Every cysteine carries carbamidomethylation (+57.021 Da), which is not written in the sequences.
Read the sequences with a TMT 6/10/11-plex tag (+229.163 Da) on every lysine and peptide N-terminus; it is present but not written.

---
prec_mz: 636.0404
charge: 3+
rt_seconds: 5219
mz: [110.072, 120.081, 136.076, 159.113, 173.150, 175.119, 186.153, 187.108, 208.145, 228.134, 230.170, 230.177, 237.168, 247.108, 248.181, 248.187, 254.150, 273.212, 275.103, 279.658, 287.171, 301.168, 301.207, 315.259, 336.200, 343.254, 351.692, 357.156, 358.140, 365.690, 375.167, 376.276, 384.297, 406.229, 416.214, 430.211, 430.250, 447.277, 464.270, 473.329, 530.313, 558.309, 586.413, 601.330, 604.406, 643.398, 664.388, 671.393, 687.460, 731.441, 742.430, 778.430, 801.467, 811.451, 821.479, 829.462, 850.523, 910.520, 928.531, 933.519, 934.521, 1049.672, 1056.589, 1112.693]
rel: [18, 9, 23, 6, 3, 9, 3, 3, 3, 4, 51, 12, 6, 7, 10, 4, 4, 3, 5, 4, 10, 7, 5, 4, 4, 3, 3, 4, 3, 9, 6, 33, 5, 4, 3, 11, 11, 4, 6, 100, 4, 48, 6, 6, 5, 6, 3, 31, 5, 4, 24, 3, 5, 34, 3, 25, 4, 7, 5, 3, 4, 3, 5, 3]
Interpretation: AEQLASVQYTLPK (prob. 99%)
Mods: only the fixed ones; Elemental formula: C81[13C]8H146N18[15N]2O25; Intensity explained: 68%; Cleavages seen: 12 of 12; From protein: Tight junction protein 1 (TJP1, Q07157); Protein positions: 580-592; Organism: Homo sapiens; Neutral mass: 1905.099 Da; Residues the ladder does not order: none
Fragment annotation: 136.076 = imm Y, 159.113 = internal SV-CO, 187.108 = internal SV, 228.134 = internal VQ, 230.170 = intact tag, 237.168 = y2²⁺, 273.212 = a1, 301.207 = b1, 376.276 = y1, 430.250 = b2, 473.329 = y2, 530.313 = a3, 558.309 = b3, 586.413 = y3, 643.398 = a4, 671.393 = b4, 687.460 = y4, 742.430 = b5, 801.467 = a6, 811.451 = b6-H2O, 829.462 = b6, 850.523 = y5, 910.520 = b7-H2O, 928.531 = b7, 1056.589 = b8

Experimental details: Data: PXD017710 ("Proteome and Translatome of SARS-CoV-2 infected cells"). The sample under study is from Homo sapiens. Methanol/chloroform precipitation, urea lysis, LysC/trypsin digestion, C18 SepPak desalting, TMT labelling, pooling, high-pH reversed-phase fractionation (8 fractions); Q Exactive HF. The sample: run type: fraction series; material: cells; fraction: 6. The proteins underwent trypsin digestion. Spectra were acquired by HCD fragmentation; the instrument was Q Exactive HF.